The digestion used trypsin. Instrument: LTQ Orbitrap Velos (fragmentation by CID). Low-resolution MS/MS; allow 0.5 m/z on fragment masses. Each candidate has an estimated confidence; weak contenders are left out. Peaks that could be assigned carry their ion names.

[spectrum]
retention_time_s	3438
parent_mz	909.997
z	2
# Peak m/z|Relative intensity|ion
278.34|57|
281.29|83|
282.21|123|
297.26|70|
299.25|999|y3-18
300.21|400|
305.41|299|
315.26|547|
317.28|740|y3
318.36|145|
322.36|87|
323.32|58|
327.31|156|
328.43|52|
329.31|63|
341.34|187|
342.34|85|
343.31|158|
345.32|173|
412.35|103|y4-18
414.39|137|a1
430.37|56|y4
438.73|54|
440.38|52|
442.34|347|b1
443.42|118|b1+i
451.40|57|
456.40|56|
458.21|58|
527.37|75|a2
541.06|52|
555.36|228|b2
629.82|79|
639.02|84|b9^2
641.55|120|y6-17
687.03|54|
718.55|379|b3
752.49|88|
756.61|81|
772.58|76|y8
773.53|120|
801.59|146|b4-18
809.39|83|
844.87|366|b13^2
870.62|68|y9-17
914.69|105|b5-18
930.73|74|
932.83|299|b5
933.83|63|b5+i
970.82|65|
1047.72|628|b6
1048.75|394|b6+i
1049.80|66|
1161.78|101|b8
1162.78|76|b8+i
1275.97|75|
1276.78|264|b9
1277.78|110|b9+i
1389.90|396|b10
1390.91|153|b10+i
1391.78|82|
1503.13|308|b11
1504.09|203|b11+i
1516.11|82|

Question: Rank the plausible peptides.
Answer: (itraq8)-HLYTLDGGDIINAL
How sure: firm, 99%

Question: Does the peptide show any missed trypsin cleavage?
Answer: Zero missed sites.

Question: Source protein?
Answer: Small ribosomal subunit protein RACK1 (Rack1, P63245, Rattus norvegicus), residues 226 to 239; the same sequence is also encoded elsewhere (other genes: 1).